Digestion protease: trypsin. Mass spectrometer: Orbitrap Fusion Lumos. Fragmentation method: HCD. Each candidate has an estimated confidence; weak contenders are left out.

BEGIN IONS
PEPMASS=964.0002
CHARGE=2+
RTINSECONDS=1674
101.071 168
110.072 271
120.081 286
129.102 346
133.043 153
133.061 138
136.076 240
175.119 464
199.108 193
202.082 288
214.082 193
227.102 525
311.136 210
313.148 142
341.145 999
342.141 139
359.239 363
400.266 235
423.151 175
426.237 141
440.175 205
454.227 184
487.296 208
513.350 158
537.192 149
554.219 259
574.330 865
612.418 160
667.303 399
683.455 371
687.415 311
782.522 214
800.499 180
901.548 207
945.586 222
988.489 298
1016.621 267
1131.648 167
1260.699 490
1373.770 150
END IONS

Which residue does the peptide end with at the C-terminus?
Lysine (K)

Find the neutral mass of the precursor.
Subtract 1.00728 from the m/z and multiply the result by 2: 1925.986 Da.

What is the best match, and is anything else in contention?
{"[Acetyl]-GNPENIEDAYVAVIRPK": 0.99}

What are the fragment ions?
400.266: y3
513.350: y4
612.418: y5
683.455: y6
782.522: y7
945.586: y8
1016.621: y9
1131.648: y10
1260.699: y11
1373.770: y12
214.082: b2
311.136: b3
440.175: b4
554.219: b5
667.303: b6
129.102: y1-H2O
423.151: b4-NH3
537.192: b5-NH3
341.145: internal-NPE
454.227: internal-PENI
136.076: imm Y